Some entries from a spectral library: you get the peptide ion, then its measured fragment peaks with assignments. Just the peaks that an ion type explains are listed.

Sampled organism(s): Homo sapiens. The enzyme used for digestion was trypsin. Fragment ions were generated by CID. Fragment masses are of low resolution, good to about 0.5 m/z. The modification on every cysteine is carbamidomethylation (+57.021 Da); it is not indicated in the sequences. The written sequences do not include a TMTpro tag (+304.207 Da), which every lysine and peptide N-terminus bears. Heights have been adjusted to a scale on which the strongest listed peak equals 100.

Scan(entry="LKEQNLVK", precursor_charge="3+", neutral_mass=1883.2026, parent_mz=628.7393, ions=[(777.59,27,"y4"),(734.40,18,"y7++"),(717.39,61,"b7++"),(667.89,82,"b6++"),(663.47,20,"y3"),(622.82,67,"precursor-H2O+++"),(611.45,100,"b5++"),(554.29,39,"b4++"),(550.43,65,"y2"),(451.24,83,"y1"),(418.26,24,"b1")])
Probability: 99%

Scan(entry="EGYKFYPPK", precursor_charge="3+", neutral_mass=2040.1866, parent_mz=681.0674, ions=[(808.46,10,"y4"),(698.82,84,"b6++"),(646.43,19,"y3 isotope"),(645.41,100,"y3"),(617.35,37,"b5++"),(548.34,22,"y2"),(543.79,9,"b4++"),(451.29,29,"y1")])
Probability: 99%

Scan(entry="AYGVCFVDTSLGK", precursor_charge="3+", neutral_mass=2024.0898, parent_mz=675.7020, ions=[(788.33,20,"b12++"),(759.81,9,"b11++"),(750.33,43,"b11-H2O++"),(708.47,4,"y4"),(693.78,12,"b10-H2O++"),(659.81,18,"b9++"),(622.36,4,"y3 isotope"),(621.45,12,"y3"),(596.32,4,"b3"),(551.28,8,"b7++"),(508.30,100,"y2"),(490.32,3,"y2-H2O"),(452.28,4,"y1 isotope"),(451.30,23,"y1")])
Probability: 99%

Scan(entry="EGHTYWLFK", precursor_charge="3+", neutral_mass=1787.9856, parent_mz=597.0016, ions=[(897.50,34,"y4"),(712.41,20,"y3 isotope"),(711.44,52,"y3"),(678.35,11,"y8++"),(628.33,17,"b3"),(591.24,15,"precursor-H2O+++"),(581.35,10,"y6++ or y2-NH3"),(539.71,100,"b6++"),(452.34,12,"y1 isotope"),(451.29,75,"y1"),(446.70,38,"b5++"),(437.67,20,"b5-H2O++"),(365.14,15,"b4++")])
Probability: 99%

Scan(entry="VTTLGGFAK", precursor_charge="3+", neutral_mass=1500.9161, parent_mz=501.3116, ions=[(834.48,9,"b6 isotope"),(833.51,28,"b6"),(719.38,18,"b4"),(526.27,92,"b8++"),(523.39,12,"y2 isotope"),(522.40,67,"y2"),(495.36,7,"precursor-H2O+++"),(490.79,71,"b7++"),(452.34,14,"y1 isotope"),(451.38,100,"y1"),(417.26,14,"b6++"),(392.24,10,"y5++"),(335.19,13,"y3++")])
Probability: 99%